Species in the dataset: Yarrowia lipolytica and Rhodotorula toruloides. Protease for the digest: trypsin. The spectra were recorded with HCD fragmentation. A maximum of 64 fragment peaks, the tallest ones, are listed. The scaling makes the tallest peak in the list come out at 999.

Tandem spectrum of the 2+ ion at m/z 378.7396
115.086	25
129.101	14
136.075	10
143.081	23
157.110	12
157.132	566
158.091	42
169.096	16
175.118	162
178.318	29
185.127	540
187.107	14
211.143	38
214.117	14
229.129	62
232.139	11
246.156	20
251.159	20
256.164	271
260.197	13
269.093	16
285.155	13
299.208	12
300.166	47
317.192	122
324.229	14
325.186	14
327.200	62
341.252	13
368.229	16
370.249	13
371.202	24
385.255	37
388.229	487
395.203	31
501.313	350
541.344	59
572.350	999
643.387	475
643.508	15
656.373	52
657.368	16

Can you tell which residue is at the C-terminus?
Arginine, i.e. R.

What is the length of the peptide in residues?
It has 8 residues.

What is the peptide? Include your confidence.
{"LAALAAAR": "very strong"}

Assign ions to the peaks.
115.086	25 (int(AA-CO))
129.101	14 (?)
136.075	10 (?)
143.081	23 (int(AA))
157.110	12 (?)
157.132	566 (a2)
158.091	42 (y1-NH3)
169.096	16 (?)
175.118	162 (y1)
178.318	29 (?)
185.127	540 (b2)
187.107	14 (?)
211.143	38 (?)
214.117	14 (int(AAA))
229.129	62 (y2-NH3)
232.139	11 (?)
246.156	20 (y2)
251.159	20 (y5^2)
256.164	271 (b3)
260.197	13 (?)
269.093	16 (?)
285.155	13 (?)
299.208	12 (?)
300.166	47 (y3-NH3)
317.192	122 (y3)
324.229	14 (?)
325.186	14 (?)
327.200	62 (int(AALA))
341.252	13 (?)
368.229	16 (?)
370.249	13 (?)
371.202	24 (y4-NH3)
385.255	37 (?)
388.229	487 (y4)
395.203	31 (?)
501.313	350 (y5)
541.344	59 (?)
572.350	999 (y6)
643.387	475 (y7)
643.508	15 (?)
656.373	52 (?)
657.368	16 (?)

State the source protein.
SDA1 domain protein (Rt10032_c05g2328, A0A511KD61, Rhodotorula toruloides), residues 831 to 838; it is shared, with other genes numbering 2.

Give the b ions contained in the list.
b2 and b3.

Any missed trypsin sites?
No.